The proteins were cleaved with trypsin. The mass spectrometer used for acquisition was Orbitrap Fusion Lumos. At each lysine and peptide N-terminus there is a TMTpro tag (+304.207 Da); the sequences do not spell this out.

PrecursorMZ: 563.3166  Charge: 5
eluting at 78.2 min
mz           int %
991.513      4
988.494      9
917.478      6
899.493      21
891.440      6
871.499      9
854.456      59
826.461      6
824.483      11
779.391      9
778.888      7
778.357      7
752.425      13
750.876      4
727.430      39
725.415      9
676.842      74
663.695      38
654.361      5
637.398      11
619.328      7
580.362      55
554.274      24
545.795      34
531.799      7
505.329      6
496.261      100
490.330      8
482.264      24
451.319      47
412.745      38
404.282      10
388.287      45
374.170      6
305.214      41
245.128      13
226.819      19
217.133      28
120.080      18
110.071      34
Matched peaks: y1 +K 451.319 | y2 +E 580.362 | y3 +F 727.430 | y4 +P 824.483 | y4²⁺ 412.745 | b1 +V 404.282 | b2 +T 505.329 | b4 +YG 725.415 | b5 +E 854.456 | b6 +H 991.513 | b6²⁺ 496.261 | b7²⁺ +V 545.795 | b8²⁺ +F 619.328 | b9²⁺ +D 676.842 | b11²⁺ +FG 778.888 | b12³⁺ +K 663.695 | a5 826.461 | PF-CO internal 217.133 | PF internal 245.128 | PFE internal 374.170 | GK internal 490.330 | FGK internal 637.398 | DFGK internal 752.425 | immonium H 110.071 | immonium F 120.080 | intact tag 305.214 | b11²⁺ M+1 779.391
Matches: {"VTYGEHVFDFGKPFEK": "very high"}
Modifications: only the fixed ones
Calculated mass: 2811.5417 Da
Precursor mass error: +1.7 ppm
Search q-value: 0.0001
Neutral mass: 2811.547 Da